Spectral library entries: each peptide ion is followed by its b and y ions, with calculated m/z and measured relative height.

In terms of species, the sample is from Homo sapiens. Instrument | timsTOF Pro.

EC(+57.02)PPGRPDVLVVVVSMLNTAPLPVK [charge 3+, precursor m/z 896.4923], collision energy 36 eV
1517.814 [43] [b14], 1368.792 [45] [y13], 1220.609 [27] [b11], 1199.698 [69] [y23^2], 1173.121 [28] [b22^2], 1170.655 [9] [y11], 1121.541 [6] [b10], 1116.579 [54] [b21^2],
1083.623 [34] [y10], 1008.457 [29] [b9], 982.011 [60] [b18^2], 952.583 [43] [y9], 909.388 [15] [b8], 868.447 [18] [b16^2], 840.510 [48] [y16^2], 839.499 [44] [y8],
802.927 [63] [b15^2], 759.411 [82] [b14^2], 725.456 [46] [y7], 709.877 [85] [b13^2], 684.900 [98] [y13^2], 660.342 [90] [b12^2], 635.365 [37] [y12^2], 624.408 [65] [y6],
610.808 [95] [b11^2], 553.371 [100] [y5], 343.234 [54] [y3]

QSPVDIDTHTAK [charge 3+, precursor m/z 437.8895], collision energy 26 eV
999.511 [9] [y9], 900.442 [100] [y8], 785.415 [40] [y7], 672.331 [68] [y6], 640.330 [9] [b6], 557.304 [67] [y5], 548.785 [20] [y10^2], 527.246 [27] [b5],
500.259 [21] [y9^2], 497.235 [21] [b9^2], 456.257 [34] [y4], 450.725 [35] [y8^2], 412.219 [15] [b4], 393.211 [19] [y7^2], 336.669 [18] [y6^2], 319.198 [17] [y3],
313.151 [52] [b3], 279.156 [19] [y5^2], 216.098 [34] [b2]

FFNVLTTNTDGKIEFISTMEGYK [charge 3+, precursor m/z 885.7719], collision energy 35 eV
1124.064 [61] [y20^2], 1075.513 [51] [y9], 1074.530 [65] [y19^2], 1017.988 [53] [y18^2], 928.444 [12] [y8], 916.940 [97] [y16^2], 859.919 [64] [y15^2], 815.360 [62] [y7],
809.395 [36] [y14^2], 728.328 [38] [y6], 726.380 [10] [b13^2], 627.281 [29] [y5], 508.255 [100] [b4], 409.187 [27] [b3], 408.184 [43] [y7^2]

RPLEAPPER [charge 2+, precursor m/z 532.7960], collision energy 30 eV
908.484 [45] [y8], 890.473 [45] [b8], 811.431 [35] [y7], 761.430 [7] [b7], 698.347 [49] [y6], 569.304 [59] [y5], 567.325 [100] [b5], 496.288 [77] [b4]

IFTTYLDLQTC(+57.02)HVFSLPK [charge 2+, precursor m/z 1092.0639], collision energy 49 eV
1592.778 [45] [b13], 1557.809 [54] [y13], 1444.725 [48] [y12], 1216.614 [58] [y10], 1095.572 [47] [b9], 1088.556 [55] [y9], 987.508 [48] [y8], 967.513 [52] [b8],
854.429 [95] [b7], 739.403 [48] [b6], 690.419 [50] [y6], 626.318 [100] [b5], 591.350 [26] [y5], 444.282 [65] [y4], 357.250 [49] [y3], 244.166 [83] [y2]

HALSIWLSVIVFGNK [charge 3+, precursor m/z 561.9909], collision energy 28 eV
908.499 [21] [b8], 863.499 [29] [y8], 776.466 [65] [y7], 677.398 [43] [y6], 564.314 [32] [y5], 522.303 [50] [b5], 465.246 [27] [y4], 454.753 [100] [b8^2],
409.219 [30] [b4], 339.203 [54] [y6^2]

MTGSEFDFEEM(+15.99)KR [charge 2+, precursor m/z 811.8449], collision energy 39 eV
1390.594 [76] [y11], 1246.541 [76] [y9], 1117.498 [63] [y8], 970.430 [95] [y7], 915.355 [61] [b8], 855.403 [74] [y6], 653.260 [79] [b6], 579.292 [100] [y4],
506.192 [66] [b5], 450.249 [91] [y3]

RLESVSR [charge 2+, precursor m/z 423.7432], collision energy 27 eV
690.378 [84] [y6], 672.367 [52] [b6], 585.336 [47] [b5], 577.294 [100] [y5], 486.267 [70] [b4], 448.251 [32] [y4], 361.219 [49] [y3]

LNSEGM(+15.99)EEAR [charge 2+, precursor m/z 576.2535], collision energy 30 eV
1038.416 [35] [y9], 924.373 [30] [y8], 837.341 [18] [y7], 708.298 [66] [y6], 504.241 [100] [y4], 375.199 [90] [y3]

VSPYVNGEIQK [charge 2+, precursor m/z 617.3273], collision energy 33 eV
1087.542 [26] [b10], 959.483 [44] [b9], 846.399 [100] [b8], 717.357 [70] [b7], 660.335 [40] [b6], 574.320 [40] [y5], 546.292 [60] [b5], 517.298 [88] [y4],
388.255 [48] [y3], 275.171 [95] [y2]

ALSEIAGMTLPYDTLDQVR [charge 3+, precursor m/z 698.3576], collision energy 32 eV
1106.548 [30] [y9], 1084.571 [100] [b11], 1009.495 [51] [y8], 874.434 [44] [b9], 846.432 [75] [y7], 773.386 [72] [b8], 731.405 [91] [y6], 630.357 [20] [y5],
553.777 [57] [y9^2], 517.273 [53] [y4], 402.246 [40] [y3], 401.203 [59] [b4], 272.160 [54] [b3]

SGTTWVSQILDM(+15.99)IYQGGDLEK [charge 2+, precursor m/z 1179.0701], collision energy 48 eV
1611.772 [88] [b14], 1397.662 [69] [y12], 1335.625 [59] [b12], 1284.578 [11] [y11], 1188.589 [69] [b11], 1073.563 [91] [b10], 960.479 [86] [b9], 909.431 [55] [y8],
847.394 [61] [b8], 746.368 [100] [y7], 719.336 [35] [b7], 632.304 [32] [b6], 618.309 [66] [y6], 533.235 [84] [b5], 504.266 [66] [y4]